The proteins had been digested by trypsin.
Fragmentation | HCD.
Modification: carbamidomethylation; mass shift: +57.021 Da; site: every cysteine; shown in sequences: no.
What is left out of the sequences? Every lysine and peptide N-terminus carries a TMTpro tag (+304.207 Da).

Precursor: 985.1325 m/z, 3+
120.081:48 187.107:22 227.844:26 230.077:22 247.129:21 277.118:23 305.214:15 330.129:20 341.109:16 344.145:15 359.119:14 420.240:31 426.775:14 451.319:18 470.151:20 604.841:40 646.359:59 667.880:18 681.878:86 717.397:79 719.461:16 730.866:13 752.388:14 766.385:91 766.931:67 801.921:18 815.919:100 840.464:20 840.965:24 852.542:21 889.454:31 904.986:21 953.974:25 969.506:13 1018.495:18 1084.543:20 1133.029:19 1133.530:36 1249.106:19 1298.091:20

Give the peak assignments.
y2: 247.129
b1: 420.240
b2: 852.542
b2^2+: 426.775
b6^2+: 604.841
b8^2+: 730.866
b9^2+: 766.385
b10^2+: 815.919
b11^2+: 889.454
b12^2+: 953.974
b13^2+: 1018.495
b16^2+: 1133.029
b7-H3PO4^2+: 646.359
b8-H3PO4^2+: 681.878
b9-H3PO4^2+: 717.397
b10-H3PO4^2+: 766.931
b11-H3PO4^2+: 840.464
b12-H3PO4^2+: 904.986
b13-H3PO4^2+: 969.506
int GGD: 230.077
int FE: 277.118
int DVD: 330.129
int DDL: 344.145
int EGGD: 359.119
F immonium: 120.081
cleaved tag: 305.214
b11-H3PO4^2+ iso1: 840.965
b16^2+ iso1: 1133.530

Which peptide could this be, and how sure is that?
DKPSGDT[+79.9663]AAVFEEGGDVDDLLD
Reliability: 0.90
Other contenders: DKPS[+79.9663]GDTAAVFEEGGDVDDLLD (prob. 0.10)
These differ only in where the modification sits.